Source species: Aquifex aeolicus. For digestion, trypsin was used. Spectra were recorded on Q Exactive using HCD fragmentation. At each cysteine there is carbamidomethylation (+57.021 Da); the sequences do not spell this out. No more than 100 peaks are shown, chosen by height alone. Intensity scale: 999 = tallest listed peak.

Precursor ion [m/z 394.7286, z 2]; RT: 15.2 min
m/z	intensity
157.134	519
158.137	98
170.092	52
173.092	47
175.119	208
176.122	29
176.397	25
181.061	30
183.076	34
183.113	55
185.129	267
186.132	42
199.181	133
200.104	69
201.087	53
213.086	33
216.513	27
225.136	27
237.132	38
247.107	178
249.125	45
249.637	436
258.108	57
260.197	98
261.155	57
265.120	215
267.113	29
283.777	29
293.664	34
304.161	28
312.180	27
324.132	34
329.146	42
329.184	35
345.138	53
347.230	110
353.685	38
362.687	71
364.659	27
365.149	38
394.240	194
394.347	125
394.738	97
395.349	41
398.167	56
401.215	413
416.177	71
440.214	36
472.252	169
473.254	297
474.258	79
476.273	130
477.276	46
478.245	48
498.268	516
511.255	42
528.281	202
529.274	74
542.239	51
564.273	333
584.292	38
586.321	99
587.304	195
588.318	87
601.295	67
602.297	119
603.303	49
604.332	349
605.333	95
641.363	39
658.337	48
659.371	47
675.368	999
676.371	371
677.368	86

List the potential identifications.
IAQESIK 99%

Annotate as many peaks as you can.
| m/z | ion |
|---|---|
| 260.197 | y2 |
| 347.230 | y3 |
| 476.273 | y4 |
| 604.332 | y5 |
| 675.368 | y6 |
| 185.129 | b2 |
| 586.321 | y5-18 |
| 587.304 | y5-17 |
| 293.664 | y5-18^2 |
| 658.337 | y6-17 |
| 329.184 | y6-18^2 |
| 511.255 | b5-18 |
| 157.134 | a2 |
| 329.146 | internal AQE |
| 345.138 | internal QES |
| 416.177 | internal AQES |
| 158.137 | a2 iso1 |
| 186.132 | b2 iso1 |
| 477.276 | y4 iso1 |
| 605.333 | y5 iso1 |
| 676.371 | y6 iso1 |